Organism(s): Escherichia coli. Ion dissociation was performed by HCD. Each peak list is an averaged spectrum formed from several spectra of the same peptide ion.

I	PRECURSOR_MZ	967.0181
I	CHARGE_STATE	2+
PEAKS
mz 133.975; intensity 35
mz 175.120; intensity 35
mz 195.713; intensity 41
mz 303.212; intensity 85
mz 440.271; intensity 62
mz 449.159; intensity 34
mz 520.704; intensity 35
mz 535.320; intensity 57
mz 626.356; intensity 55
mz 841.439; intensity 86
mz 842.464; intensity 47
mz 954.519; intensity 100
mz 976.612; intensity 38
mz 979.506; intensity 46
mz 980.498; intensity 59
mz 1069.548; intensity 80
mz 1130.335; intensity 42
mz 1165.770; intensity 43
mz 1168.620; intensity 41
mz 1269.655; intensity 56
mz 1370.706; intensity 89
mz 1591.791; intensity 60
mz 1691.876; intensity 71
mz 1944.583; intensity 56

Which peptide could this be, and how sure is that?
KITGYTTVDISQWHRK, 99%

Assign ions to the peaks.
y2 at 303.212; y3 at 440.271; y4 at 626.356; y6 at 841.439; y7 at 954.519; b9 at 979.506; y8 at 1069.548; y9 at 1168.620; y10 at 1269.655; y11 at 1370.706

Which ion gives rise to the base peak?
m/z 954.519 corresponds to y7, i.e. the last 7 residues (ISQWHRK), charge 1+.